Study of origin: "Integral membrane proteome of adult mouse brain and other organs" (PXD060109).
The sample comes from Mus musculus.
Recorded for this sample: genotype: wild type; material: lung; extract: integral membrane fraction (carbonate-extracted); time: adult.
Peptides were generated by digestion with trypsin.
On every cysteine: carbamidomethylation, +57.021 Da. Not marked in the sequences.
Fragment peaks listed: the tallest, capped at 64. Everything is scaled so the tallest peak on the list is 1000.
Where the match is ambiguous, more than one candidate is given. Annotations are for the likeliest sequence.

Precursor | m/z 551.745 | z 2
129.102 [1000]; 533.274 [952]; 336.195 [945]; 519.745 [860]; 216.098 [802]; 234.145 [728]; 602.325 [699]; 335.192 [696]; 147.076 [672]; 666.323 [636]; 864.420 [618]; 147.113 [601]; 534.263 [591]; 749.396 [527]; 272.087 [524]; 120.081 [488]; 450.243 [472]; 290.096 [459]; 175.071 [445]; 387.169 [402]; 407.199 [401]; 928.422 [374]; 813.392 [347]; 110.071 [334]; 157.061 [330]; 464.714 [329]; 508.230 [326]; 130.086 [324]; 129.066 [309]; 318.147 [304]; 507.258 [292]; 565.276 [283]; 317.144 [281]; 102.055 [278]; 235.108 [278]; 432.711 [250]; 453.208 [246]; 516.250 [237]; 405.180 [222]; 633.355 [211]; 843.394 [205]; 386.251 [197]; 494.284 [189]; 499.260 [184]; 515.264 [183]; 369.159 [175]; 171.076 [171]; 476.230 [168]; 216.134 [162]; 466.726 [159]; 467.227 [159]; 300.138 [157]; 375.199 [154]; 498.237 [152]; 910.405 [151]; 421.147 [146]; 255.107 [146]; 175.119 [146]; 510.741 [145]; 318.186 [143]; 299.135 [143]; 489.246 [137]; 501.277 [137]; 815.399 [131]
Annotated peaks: 120.081 -> imm(F), 129.102 -> y1-H2O, 130.086 -> y1-NH3, 147.076 -> a2, 147.113 -> y1, 157.061 -> b2-H2O, 175.071 -> b2, 272.087 -> b3-H2O, 290.096 -> b3, 375.199 -> y6-CH4SO++, 386.251 -> y3-CH4SO, 405.180 -> b7++, 407.199 -> y6++, 432.711 -> y7-CH4SO++, 450.243 -> y3, 464.714 -> y7++, 476.230 -> y8-CH4SO++, 501.277 -> y4-CH4SO, 508.230 -> y8++, 519.745 -> p-CH4SO++, 565.276 -> y4, 602.325 -> y5-CH4SO, 666.323 -> y5, 749.396 -> y6-CH4SO, 813.392 -> y6, 864.420 -> y7-CH4SO, 910.405 -> y7-H2O, 928.422 -> y7
First choice: SSDFTDRM[+15.9949]K (99%)
PTMs: oxidation on M8; Formula: C44H71N13O18S; Backbone bonds with an ion: 8 of 8; From protein: Aquaporin-1 (Aqp1, Q02013); Position in protein: 235-243; Stretches of unproven order: none